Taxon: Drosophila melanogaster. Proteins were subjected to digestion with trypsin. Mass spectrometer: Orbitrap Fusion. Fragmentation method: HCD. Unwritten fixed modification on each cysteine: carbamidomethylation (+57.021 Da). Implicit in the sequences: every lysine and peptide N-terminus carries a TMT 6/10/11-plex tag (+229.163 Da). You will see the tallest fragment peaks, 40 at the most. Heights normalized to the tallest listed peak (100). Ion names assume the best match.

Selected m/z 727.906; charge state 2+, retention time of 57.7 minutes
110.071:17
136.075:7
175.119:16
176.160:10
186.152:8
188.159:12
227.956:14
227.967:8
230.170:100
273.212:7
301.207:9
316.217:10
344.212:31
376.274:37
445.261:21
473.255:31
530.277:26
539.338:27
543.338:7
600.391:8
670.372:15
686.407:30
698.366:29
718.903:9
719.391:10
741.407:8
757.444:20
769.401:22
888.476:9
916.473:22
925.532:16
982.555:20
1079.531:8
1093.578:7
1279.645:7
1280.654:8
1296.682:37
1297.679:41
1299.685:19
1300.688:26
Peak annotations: 376.274 y1, 539.338 y2, 686.407 y3, 757.444 y4, 925.532 y6, 982.555 y7, 344.212 b1, 473.255 b2, 530.277 b3, 698.366 b5, 769.401 b6, 916.473 b7, 1079.531 b8, 1093.578 y8-H2O, 316.217 a1, 445.261 a2, 670.372 a5, 741.407 a6, 888.476 a7, 718.903 precursor-H2O++, 719.391 precursor-NH3++, 136.075 Y immonium, 230.170 whole tag
Leading candidate: NEGPAAFYK
Confidence in the match: 99%
Chemical formula: C62[13C]8H105N13[15N]2O18 | Monoisotopic mass: 1453.7971 Da | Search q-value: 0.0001 | Source protein: Citrate transport protein (sea, Q7KSQ0) | Residues: 277-285 | Measured neutral mass: 1453.797 Da | Stretches of unproven order: P4-A5